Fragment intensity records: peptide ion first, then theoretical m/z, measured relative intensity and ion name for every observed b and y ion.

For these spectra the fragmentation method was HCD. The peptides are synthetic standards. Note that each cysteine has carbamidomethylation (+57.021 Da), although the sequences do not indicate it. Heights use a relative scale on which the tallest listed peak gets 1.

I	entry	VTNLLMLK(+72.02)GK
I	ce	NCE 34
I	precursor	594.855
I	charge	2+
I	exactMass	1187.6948
147.113 , 0.17 y1
201.123 , 0.31 b2
204.134 , 0.20 y2
315.166 , 0.32 b3
404.250 , 0.65 y3
428.250 , 0.13 b4
517.334 , 0.46 y4
541.334 , 0.03 b5
648.375 , 0.91 y5
672.375 , 0.03 b6
761.459 , 1.00 y6
785.459 , 0.03 b7
874.543 , 0.32 y7
988.586 , 0.51 y8
1089.634 , 0.17 y9

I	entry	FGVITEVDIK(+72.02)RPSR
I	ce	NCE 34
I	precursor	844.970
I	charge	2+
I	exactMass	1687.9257
175.119 , 0.94 y1
205.097 , 0.33 b2
304.166 , 1.00 b3
359.204 , 0.70 y3
417.250 , 0.12 b4
472.270 , 0.09 y7++
521.804 , 0.45 y8++
636.849 , 0.14 y10++
647.340 , 0.13 b6
693.391 , 0.22 y11++
715.421 , 0.09 y5
771.436 , 0.20 y13++
828.505 , 0.73 y6
861.435 , 0.22 b8
1272.691 , 0.29 y10
1330.737 , 0.24 b11

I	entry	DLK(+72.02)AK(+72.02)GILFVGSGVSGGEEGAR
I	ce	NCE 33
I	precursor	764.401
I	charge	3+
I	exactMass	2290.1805
175.119 , 0.33 y1
229.118 , 0.10 b2
303.178 , 0.15 y3
429.234 , 0.18 b3
432.220 , 0.09 y4
435.750 , 0.03 b7++
492.292 , 0.05 b8++
500.271 , 0.14 b4
561.263 , 0.04 y5
565.826 , 0.03 b9++
618.284 , 0.14 y6
675.306 , 0.49 y7
700.388 , 0.14 b5
757.409 , 0.18 b6
762.338 , 1.00 y8
861.406 , 0.18 y9
870.493 , 0.29 b7
918.428 , 0.35 y10
983.577 , 0.23 b8
1005.460 , 0.22 y11
1062.481 , 0.80 y12
1130.646 , 0.15 b9
1161.549 , 0.15 y13
1229.714 , 0.04 b10
1308.618 , 0.07 y14

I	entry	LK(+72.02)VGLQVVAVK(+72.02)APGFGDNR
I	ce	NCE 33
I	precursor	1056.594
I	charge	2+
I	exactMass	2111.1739
175.119 , 0.22 y1
289.162 , 0.72 y2
314.207 , 0.77 b2
413.276 , 0.27 b3
461.210 , 0.12 y4
470.297 , 0.20 b4
583.381 , 0.14 b5
640.403 , 0.04 b11++
665.300 , 0.09 y6
711.440 , 0.14 b6
762.353 , 1.00 y7
810.508 , 0.13 b7
833.390 , 0.63 y8
980.614 , 0.07 b9
1033.506 , 0.61 y9
1132.575 , 0.37 y10
1203.612 , 0.79 y11
1302.680 , 0.89 y12
1401.749 , 0.47 y13
1529.807 , 0.34 y14
1642.891 , 0.06 y15
1699.913 , 0.27 y16
1798.981 , 0.18 y17

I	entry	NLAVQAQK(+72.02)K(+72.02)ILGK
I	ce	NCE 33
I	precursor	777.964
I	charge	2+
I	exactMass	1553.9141
147.113 , 0.28 y1
204.134 , 0.42 y2
228.134 , 1.00 b2
299.171 , 0.91 b3
317.218 , 0.25 y3
398.240 , 0.12 b4
430.302 , 0.11 y4
515.319 , 0.06 y8++
630.419 , 0.22 y5
830.535 , 0.20 y6
958.593 , 0.23 y7
1029.630 , 0.41 y8
1157.689 , 0.36 y9
1256.757 , 0.26 y10
1327.794 , 0.25 y11

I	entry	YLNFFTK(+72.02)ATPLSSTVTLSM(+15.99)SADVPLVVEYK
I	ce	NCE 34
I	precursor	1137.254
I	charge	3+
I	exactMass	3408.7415
147.113 , 0.29 y1
277.155 , 0.13 b2
310.176 , 0.39 y2
391.198 , 0.25 b3
439.219 , 0.39 y3
538.287 , 0.32 y4
637.356 , 0.10 y5
786.382 , 0.11 b6
847.492 , 1.00 y7
946.561 , 0.34 y8
1057.535 , 0.13 b8
1061.588 , 0.26 y9
1132.625 , 0.15 y10
1158.583 , 0.23 b9
1219.657 , 0.26 y11
1366.692 , 0.21 y12
1453.724 , 0.22 y13

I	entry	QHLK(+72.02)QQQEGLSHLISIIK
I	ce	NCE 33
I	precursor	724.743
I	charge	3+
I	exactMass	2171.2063
147.113 , 1.00 y1
187.144 , 0.11 y3++
260.197 , 0.69 y2
266.125 , 0.39 b2
373.281 , 0.11 y3
379.209 , 0.47 b3
412.274 , 0.20 y7++
418.225 , 0.16 b6++
455.790 , 0.21 y8++
460.313 , 0.50 y4
482.254 , 0.10 b7++
540.842 , 0.14 y10++
573.397 , 0.49 y5
579.325 , 0.29 b4
686.481 , 0.40 y6
707.383 , 0.48 b5
733.422 , 0.10 y13++
800.416 , 0.11 b13++
823.540 , 0.33 y7
835.442 , 0.20 b6
856.958 , 0.08 b14++
897.510 , 0.29 y15++
910.572 , 0.67 y8
954.052 , 0.17 y16++
1023.656 , 0.12 y9
1080.678 , 0.38 y10
1209.720 , 0.32 y11
1262.649 , 0.18 b10
1337.779 , 0.12 y12
1465.837 , 0.08 y13

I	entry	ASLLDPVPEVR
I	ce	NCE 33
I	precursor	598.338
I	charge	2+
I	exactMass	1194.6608
159.076 , 0.03 b2
175.119 , 0.05 y1
272.160 , 0.11 b3
274.187 , 0.08 y2
348.706 , 0.02 y6++
385.245 , 0.02 b4
403.230 , 0.01 y3
406.219 , 0.01 y7++
500.271 , 0.15 b5
500.283 , 0.15 y4
599.351 , 0.02 y5
696.393 , 1.00 b7
696.404 , 1.00 y6
811.431 , 0.25 y7
924.515 , 0.11 y8
1037.599 , 0.01 y9

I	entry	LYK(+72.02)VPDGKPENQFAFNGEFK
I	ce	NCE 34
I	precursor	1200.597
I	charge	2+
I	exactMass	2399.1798
147.113 , 0.04 y1
277.155 , 0.03 b2
294.181 , 0.09 y2
477.271 , 0.34 b3
480.245 , 0.05 y4
959.462 , 0.04 y8
1201.564 , 1.00 y10
1427.659 , 0.05 y12